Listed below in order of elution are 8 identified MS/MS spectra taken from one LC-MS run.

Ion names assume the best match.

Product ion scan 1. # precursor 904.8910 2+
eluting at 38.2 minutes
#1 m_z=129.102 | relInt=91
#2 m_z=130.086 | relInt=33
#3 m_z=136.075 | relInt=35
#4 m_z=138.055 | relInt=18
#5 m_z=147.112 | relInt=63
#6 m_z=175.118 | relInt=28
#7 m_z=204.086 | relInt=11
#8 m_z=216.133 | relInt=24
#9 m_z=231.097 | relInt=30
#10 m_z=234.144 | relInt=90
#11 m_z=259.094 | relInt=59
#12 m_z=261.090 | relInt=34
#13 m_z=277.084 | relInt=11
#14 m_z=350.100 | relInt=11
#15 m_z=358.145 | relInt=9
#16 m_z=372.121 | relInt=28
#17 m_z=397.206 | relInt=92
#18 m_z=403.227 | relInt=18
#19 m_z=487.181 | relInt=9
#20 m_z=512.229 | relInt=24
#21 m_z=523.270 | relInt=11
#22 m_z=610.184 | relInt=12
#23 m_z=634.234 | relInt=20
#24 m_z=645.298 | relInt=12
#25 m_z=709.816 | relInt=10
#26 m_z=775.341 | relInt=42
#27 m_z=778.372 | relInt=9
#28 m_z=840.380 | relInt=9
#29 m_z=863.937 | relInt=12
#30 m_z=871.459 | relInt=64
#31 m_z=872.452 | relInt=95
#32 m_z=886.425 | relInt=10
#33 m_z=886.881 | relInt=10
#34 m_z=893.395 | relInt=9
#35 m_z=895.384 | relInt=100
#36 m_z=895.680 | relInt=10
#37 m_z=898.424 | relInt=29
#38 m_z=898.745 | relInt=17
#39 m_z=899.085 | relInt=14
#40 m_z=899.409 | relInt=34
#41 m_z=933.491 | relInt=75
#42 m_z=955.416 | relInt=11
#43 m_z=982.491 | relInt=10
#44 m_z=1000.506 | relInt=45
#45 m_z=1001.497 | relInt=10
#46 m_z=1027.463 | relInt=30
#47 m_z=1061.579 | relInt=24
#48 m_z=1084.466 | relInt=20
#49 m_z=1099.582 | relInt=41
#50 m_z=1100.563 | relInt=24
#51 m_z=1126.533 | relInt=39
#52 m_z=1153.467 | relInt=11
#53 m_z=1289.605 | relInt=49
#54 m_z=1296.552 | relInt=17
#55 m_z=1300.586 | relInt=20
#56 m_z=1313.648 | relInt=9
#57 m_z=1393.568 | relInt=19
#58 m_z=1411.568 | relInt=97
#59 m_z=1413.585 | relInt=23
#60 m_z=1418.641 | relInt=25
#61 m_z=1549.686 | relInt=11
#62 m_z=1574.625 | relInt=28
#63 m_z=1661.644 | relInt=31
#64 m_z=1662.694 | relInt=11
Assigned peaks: y1 147.11, y2 234.14, y3 397.21, y4 512.23, y7 898.42, y8 1027.46, y9 1126.53, y10 1289.61, y10++ 645.30, y11 1418.64, y11++ 709.82, y12 1549.69, y12++ 775.34, b2 259.09, b10 1296.55, b11 1411.57, b12 1574.63, b13 1661.64, y1-H2O 129.10, y1-NH3 130.09, y2-H2O 216.13, b3-H2O 372.12, b11-H2O 1393.57, a2 231.10, prec-H2O++ 895.38, internal EM 261.09, immonium Y 136.08
Best candidate: EEMEYVERTEDYSK with an M+1 precursor (0.99)

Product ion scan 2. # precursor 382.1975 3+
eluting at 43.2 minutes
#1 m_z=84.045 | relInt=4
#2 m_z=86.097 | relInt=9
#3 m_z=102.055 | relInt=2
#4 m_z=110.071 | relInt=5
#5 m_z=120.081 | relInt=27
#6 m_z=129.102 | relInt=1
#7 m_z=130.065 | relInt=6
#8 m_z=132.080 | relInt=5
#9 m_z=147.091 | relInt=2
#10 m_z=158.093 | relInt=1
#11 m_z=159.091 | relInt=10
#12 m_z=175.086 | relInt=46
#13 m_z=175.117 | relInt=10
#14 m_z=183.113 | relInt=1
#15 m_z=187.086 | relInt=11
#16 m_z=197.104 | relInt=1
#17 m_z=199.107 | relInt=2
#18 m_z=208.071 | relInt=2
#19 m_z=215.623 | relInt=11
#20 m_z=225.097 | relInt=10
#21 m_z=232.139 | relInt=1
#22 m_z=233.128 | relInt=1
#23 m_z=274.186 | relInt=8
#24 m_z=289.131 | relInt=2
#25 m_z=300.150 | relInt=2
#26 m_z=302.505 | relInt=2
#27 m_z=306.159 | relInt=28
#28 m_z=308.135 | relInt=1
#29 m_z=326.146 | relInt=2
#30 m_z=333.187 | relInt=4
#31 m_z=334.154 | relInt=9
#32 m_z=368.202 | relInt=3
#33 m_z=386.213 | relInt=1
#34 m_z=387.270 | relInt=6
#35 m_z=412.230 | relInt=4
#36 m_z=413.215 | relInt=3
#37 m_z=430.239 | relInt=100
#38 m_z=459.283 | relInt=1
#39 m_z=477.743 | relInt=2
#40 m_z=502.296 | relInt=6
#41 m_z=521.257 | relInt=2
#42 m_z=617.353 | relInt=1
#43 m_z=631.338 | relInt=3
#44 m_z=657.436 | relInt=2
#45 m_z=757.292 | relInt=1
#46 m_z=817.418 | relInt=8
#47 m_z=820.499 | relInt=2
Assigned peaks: y1 175.12, y2 274.19, y3 387.27, y4 502.30, y5 631.34, y6 817.42, y7++ 477.74, y8++ 521.26, b3 326.15, y1-NH3 158.09, b3-H2O 308.14, immonium E-H2O 84.05, immonium L/I 86.10, immonium E 102.06, immonium H 110.07, immonium W 159.09
Best candidate: TSHWEDLVR with an M+2 precursor (0.90)

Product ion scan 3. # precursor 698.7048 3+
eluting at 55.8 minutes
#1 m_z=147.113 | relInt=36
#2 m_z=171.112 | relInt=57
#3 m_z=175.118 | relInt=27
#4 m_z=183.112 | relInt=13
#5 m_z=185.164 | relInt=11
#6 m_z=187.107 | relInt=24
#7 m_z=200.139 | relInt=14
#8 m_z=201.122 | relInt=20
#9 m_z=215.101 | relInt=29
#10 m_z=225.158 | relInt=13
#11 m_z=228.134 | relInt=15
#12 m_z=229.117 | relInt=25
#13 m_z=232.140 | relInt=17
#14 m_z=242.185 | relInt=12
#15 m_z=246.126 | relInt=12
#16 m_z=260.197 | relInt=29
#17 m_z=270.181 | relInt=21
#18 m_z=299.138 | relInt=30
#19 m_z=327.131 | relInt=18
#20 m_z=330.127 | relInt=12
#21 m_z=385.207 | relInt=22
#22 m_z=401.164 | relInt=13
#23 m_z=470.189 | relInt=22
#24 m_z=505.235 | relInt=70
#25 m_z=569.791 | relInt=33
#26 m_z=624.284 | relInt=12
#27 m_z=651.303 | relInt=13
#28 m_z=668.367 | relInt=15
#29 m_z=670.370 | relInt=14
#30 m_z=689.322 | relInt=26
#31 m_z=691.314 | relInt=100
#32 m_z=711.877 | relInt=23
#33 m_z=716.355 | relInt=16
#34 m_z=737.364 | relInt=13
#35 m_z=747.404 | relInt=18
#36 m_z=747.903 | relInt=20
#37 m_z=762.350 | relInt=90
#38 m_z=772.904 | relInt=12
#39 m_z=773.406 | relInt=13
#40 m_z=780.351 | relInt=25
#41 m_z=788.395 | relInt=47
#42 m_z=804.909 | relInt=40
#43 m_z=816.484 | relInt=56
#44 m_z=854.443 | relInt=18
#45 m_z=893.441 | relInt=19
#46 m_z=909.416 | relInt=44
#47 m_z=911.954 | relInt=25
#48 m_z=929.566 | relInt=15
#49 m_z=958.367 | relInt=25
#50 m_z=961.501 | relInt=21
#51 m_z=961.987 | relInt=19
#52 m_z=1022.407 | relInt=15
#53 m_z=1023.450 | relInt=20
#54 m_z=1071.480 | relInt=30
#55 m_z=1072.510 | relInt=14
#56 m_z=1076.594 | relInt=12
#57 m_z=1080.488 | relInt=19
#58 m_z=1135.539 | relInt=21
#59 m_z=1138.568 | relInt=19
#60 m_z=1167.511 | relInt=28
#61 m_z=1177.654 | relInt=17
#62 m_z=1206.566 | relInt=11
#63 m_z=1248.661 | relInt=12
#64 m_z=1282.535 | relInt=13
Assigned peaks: y1 147.11, y2 260.20, y7 816.48, y8 929.57, y9 1076.59, y10 1177.65, y12++ 668.37, y13++ 711.88, y14++ 747.40, y15++ 804.91, y16++ 854.44, y17++ 911.95, b2 171.11, b3 270.18, b4 385.21, a3 242.19, internal DVD 330.13, internal DVDA 401.16, y14++ isotope 747.90
Best candidate: GIVDVDASSATM(ox)LPTKTEIK with an M+2 precursor (0.99)

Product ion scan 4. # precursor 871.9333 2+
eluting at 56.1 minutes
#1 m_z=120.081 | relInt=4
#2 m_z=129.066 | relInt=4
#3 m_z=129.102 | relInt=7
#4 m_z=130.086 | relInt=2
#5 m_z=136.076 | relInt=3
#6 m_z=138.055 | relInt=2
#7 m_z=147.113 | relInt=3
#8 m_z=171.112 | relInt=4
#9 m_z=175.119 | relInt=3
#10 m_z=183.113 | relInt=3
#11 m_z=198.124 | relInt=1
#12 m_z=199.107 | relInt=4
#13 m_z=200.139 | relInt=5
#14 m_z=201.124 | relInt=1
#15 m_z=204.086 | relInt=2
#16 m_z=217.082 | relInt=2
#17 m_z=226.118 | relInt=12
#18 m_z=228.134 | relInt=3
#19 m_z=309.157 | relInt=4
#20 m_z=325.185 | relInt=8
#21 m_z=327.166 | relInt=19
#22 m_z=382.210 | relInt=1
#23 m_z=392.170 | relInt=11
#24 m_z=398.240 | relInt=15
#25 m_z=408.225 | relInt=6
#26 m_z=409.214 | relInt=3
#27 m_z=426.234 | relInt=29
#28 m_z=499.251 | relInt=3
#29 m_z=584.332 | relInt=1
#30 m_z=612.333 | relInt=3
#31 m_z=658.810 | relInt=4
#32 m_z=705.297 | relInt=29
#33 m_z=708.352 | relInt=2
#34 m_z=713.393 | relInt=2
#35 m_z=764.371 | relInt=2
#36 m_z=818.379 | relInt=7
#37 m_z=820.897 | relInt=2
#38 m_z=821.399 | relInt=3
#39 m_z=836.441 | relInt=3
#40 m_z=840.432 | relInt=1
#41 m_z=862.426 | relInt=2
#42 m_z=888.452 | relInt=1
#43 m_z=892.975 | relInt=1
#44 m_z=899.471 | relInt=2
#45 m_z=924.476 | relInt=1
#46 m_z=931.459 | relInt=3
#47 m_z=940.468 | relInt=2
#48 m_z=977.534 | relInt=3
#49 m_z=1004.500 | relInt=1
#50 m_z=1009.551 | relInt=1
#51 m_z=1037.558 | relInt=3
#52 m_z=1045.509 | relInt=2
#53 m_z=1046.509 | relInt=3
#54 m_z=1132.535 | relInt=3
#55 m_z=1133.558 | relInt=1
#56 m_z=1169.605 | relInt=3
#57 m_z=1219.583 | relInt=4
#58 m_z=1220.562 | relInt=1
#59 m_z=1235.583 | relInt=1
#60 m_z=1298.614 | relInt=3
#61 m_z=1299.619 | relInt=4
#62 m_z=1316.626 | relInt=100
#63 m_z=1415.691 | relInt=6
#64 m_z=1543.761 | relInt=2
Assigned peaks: y1 175.12, y3 392.17, y6 705.30, y7 818.38, y8 931.46, y9 1045.51, y10 1132.54, y11 1219.58, y12 1316.63, y12++ 658.81, y13 1415.69, y13++ 708.35, y14 1543.76, y15++ 820.90, b2 199.11, b3 327.17, b4 426.23, b9 924.48, b10 1037.56, y12-H2O 1298.61, b3-H2O 309.16, b4-H2O 408.23, a2 171.11, a4 398.24, prec-H2O++ 862.43, internal PQ-CO 198.12, internal QV-CO 200.14, internal TD 217.08, internal PQ 226.12, internal QV 228.13, internal PQV 325.19, internal PSSNL 499.25, internal PSSNLL 612.33, y15++ isotope 821.40, y9 isotope 1046.51, y12-H2O isotope 1299.62
Best candidate: TPQVPSSNLLPTDC(cam)GR with an M+1 precursor (0.99)

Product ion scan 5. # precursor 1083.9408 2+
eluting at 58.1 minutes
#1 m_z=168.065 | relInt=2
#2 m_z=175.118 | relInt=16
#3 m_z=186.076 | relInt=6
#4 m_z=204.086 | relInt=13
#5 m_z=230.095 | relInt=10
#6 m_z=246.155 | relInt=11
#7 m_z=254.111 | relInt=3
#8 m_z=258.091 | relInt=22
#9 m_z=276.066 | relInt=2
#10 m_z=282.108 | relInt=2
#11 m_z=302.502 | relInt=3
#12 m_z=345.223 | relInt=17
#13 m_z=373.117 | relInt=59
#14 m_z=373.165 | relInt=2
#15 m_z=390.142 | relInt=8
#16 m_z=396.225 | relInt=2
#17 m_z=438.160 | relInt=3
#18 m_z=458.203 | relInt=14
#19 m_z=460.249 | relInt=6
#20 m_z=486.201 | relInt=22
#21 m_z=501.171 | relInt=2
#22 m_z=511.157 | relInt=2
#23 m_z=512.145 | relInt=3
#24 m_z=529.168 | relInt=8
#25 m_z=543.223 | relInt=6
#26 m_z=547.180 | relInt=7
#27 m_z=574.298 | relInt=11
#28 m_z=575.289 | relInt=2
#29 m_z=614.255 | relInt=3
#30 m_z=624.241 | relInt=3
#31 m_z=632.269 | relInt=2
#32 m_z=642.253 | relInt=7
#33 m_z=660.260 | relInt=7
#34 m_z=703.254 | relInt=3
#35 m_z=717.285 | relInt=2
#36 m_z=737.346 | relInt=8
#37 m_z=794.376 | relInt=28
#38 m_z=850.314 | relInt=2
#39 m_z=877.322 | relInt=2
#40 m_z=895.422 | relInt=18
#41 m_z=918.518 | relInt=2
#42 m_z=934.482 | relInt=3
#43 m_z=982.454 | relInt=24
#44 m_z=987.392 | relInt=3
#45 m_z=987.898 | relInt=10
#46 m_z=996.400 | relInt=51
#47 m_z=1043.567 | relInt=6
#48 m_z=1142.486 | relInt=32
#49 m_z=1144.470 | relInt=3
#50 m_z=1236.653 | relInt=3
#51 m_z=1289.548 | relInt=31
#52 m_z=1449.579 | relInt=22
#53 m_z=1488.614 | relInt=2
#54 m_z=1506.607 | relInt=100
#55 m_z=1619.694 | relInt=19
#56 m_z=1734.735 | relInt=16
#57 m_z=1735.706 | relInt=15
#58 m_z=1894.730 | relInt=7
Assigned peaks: y1 175.12, y2 246.16, y3 345.22, y4 460.25, y5 574.30, y6 737.35, y7 794.38, y8 895.42, y9 982.45, y10 1142.49, y11 1289.55, y12 1449.58, y13 1506.61, y14 1619.69, y15 1734.74, y16 1894.73, y17++ 996.40, b5 547.18, b6 660.26, b7 717.29, b8 877.32, y13-H2O 1488.61, y17-H2O++ 987.39, y17-NH3++ 987.90, b3-H2O 254.11, b5-H2O 529.17, b6-H2O 642.25, a6 632.27, internal PC(cam)-CO 230.10, internal PC(cam) 258.09, internal C(cam)D 276.07, internal PC(cam)D 373.12, internal PC(cam)DI 486.20, internal PC(cam)DIG 543.22, internal PC(cam)DIGC(cam) 703.25
Best candidate: SSPC(cam)DIGC(cam)FC(cam)STGYNDVAR with an M+1 precursor (0.99)

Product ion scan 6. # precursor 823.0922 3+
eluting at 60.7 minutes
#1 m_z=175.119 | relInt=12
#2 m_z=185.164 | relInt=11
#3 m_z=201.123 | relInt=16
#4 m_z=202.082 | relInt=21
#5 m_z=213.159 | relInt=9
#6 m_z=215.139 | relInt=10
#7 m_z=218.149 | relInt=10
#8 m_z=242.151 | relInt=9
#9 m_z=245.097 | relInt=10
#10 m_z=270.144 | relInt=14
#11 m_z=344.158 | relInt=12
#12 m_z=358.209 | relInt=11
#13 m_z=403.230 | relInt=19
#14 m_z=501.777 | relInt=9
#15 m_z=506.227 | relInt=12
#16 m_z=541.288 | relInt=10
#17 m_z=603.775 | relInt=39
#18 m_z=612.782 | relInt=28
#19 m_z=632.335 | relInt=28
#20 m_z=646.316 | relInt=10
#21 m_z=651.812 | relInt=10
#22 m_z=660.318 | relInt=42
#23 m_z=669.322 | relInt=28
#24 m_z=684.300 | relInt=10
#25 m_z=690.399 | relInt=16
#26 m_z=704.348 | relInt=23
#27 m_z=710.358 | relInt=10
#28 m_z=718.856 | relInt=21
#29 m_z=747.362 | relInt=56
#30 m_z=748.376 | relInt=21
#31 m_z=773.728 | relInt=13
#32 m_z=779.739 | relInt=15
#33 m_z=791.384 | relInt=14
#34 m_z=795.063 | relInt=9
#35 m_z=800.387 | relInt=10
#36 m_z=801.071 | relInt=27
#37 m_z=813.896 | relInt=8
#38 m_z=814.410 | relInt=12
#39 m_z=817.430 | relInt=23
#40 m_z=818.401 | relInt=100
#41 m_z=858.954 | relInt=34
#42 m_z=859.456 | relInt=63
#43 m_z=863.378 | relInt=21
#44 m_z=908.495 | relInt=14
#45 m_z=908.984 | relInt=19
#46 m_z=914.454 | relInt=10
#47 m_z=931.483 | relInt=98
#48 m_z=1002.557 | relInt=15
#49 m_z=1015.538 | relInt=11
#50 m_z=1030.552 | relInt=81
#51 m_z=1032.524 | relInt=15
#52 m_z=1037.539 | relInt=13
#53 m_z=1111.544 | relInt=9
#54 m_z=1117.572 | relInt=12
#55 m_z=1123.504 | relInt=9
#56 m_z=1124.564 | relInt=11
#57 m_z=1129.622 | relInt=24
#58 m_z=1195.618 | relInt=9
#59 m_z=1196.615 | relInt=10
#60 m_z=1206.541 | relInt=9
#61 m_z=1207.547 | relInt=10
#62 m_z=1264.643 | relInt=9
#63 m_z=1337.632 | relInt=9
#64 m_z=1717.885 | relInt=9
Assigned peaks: y2 218.15, y4 403.23, y6 632.34, y7 747.36, y8 818.40, y9 931.48, y10 1030.55, y11 1129.62, b5 506.23, b10 1123.50, b11++ 612.78, b12 1337.63, b12++ 669.32, b13++ 718.86, b19++ 1032.52, y2-NH3 201.12, y8-H2O 800.39, y9-NH3 914.45, b3-H2O 270.14, b11-H2O 1206.54, b11-H2O++ 603.78, b12-H2O++ 660.32, internal LV-CO 185.16, internal LV 213.16, internal TL 215.14, b11-H2O isotope 1207.55
Best candidate: STVAM(ox)KNDPYTLVVIADTQGQAK with an M+1 precursor (0.99)

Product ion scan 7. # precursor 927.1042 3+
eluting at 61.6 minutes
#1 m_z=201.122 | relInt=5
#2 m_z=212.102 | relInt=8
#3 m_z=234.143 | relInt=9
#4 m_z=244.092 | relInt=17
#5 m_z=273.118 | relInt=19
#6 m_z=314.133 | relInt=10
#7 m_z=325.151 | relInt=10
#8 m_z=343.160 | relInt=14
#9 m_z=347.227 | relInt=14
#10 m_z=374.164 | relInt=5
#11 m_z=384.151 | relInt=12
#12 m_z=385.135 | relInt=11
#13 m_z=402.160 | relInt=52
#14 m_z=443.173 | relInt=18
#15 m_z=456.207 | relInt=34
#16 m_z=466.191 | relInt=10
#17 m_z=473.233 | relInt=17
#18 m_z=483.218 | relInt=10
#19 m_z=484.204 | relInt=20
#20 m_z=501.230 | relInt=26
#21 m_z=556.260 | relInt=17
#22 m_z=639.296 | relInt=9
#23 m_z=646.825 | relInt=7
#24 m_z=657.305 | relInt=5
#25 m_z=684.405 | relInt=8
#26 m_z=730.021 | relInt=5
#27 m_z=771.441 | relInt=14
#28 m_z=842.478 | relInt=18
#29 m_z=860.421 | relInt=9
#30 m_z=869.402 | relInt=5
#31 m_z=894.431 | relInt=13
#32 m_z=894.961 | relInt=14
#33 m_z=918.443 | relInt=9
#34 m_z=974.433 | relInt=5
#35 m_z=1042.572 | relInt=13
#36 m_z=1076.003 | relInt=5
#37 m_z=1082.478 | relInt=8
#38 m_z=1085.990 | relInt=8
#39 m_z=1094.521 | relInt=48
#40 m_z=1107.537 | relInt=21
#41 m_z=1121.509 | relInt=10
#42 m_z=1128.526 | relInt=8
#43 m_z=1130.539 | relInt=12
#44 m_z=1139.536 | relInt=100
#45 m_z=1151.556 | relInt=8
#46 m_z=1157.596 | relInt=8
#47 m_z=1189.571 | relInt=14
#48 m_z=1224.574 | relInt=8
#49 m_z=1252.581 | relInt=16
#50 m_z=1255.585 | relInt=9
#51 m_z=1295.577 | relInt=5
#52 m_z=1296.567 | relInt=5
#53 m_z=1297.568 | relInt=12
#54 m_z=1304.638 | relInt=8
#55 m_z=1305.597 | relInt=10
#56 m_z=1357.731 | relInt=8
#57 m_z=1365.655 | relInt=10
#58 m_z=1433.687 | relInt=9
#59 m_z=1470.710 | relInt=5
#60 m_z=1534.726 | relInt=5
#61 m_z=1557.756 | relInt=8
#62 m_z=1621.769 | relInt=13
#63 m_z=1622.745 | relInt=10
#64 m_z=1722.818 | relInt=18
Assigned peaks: y2 234.14, y3 347.23, y6 684.41, y7 771.44, y8 842.48, y10 1042.57, y11 1157.60, y12 1304.64, y13 1433.69, y14 1534.73, y15 1621.77, y16 1722.82, y17++ 918.44, y21++ 1139.54, b3 273.12, b4 402.16, b5 501.23, y21-CH4SO++ 1107.54, y21-H2O++ 1130.54, b4-H2O 384.15, b4-NH3 385.14, b5-H2O 483.22, b5-NH3 484.20, a4 374.16, a5 473.23, internal SL 201.12, internal NE 244.09, internal PTD 314.13, internal NEV-H2O 325.15, internal NEV 343.16, internal PTDE 443.17, internal PTDEL 556.26, internal PTDELT 657.31
Best candidate: TGNEVPTDELTSTEM(ox)DSLASSHIISK with an M+1 precursor (0.99)

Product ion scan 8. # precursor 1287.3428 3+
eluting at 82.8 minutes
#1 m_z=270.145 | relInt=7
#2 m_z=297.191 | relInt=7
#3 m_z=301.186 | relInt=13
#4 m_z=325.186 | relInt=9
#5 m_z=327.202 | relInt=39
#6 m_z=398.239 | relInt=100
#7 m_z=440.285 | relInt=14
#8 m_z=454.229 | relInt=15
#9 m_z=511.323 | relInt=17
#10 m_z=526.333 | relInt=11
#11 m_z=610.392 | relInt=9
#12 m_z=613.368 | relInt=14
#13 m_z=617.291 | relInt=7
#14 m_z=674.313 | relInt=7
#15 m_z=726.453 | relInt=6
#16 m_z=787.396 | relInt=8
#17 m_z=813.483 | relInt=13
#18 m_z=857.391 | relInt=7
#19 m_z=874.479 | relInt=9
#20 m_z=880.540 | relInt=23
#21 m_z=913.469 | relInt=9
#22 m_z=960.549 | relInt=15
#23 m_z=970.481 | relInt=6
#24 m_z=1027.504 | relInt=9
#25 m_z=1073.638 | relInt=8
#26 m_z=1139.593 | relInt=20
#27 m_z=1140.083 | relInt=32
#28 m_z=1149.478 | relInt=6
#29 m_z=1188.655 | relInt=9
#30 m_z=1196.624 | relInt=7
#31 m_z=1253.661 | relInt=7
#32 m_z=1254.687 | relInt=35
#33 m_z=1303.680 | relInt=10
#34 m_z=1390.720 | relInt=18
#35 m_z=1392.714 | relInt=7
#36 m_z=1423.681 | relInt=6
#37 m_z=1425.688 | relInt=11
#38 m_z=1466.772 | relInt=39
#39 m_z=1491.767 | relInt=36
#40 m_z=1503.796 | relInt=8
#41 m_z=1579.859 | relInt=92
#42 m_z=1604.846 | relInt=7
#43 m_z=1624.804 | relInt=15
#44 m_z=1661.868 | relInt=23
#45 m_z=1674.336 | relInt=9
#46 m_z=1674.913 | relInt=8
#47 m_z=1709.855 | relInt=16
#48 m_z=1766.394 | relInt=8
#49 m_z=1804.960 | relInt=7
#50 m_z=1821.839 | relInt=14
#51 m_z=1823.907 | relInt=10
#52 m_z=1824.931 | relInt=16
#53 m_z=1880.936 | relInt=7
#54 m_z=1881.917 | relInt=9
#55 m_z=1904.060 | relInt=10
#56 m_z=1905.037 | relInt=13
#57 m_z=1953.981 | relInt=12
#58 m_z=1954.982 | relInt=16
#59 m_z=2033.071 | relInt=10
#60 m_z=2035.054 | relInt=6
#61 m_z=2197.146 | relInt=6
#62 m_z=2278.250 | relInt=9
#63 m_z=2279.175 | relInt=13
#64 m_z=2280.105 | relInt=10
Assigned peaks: y3 301.19, y4 398.24, y5 526.33, y6 613.37, y7 726.45, y8 813.48, y9 960.55, y10 1073.64, y11 1188.66, y12 1303.68, y13 1390.72, y14 1491.77, y15 1604.85, y16 1661.87, y17 1824.93, y18 1953.98, y22++ 1139.59, b3 327.20, b4 440.29, b5 511.32, b6 610.39, b9 880.54, b12 1254.69, b14 1466.77, b15 1579.86, b18 1804.96, b19 1904.06, b20 2033.07, y19-H2O 2035.05, internal PGAV 325.19, internal PGAVE 454.23, internal PGAVEY 617.29, y18 isotope 1954.98
Best candidate: NVLIAVGGRPNYPDIPGAVEYGITSDDIFSLSKPPGK with an M+3 precursor (0.99)

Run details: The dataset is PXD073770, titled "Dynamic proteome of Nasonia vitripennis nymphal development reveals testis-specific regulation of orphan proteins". Source organism: Nasonia vitripennis. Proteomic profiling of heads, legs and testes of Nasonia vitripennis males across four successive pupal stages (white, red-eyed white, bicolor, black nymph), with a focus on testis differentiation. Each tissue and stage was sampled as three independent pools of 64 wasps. The peptides result from digestion with trypsin. The data come from Q Exactive HF.